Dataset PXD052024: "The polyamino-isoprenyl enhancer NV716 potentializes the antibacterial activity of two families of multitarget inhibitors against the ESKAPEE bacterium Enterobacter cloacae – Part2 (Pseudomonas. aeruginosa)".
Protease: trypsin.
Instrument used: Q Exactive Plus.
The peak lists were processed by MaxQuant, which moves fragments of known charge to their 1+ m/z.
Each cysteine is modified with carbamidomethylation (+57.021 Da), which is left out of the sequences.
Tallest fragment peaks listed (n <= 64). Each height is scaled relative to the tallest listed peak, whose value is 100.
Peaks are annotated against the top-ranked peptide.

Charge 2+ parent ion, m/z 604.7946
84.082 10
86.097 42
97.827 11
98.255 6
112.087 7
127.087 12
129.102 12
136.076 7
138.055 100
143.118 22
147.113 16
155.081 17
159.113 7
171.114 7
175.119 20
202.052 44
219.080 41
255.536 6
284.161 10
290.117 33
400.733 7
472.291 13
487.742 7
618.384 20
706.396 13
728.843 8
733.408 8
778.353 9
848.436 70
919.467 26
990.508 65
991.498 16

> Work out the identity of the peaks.
| m/z | ion |
|---|---|
| 147.113 | y1 +K |
| 618.384 | y6 |
| 733.408 | y7 +D |
| 848.436 | y8 +N[+0.9840] |
| 919.467 | y9 +A |
| 990.508 | y10 +A |
| 219.080 | b2 +AM[+15.9949] |
| 290.117 | b3 +A |
| 129.102 | y1-H2O |
| 155.081 | b2-CH4SO |
| 143.118 | internal GL-CO |
| 171.114 | internal GL |
| 84.082 | K-NH3 immonium |
| 86.097 | L/I immonium |

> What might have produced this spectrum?
AM[+15.9949]AAN[+0.9840]DTTGLVK 99%

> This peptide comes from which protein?
Dihydrolipoyl dehydrogenase (lpdG, Q9I3D1), residues 393 to 404.

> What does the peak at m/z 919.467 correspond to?
m/z 919.467, ion y9, the last 9 residues (ANDTTGLVK), charge 1+.

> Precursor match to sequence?
Theory gives m/z 604.7950; the error is then -0.7 ppm.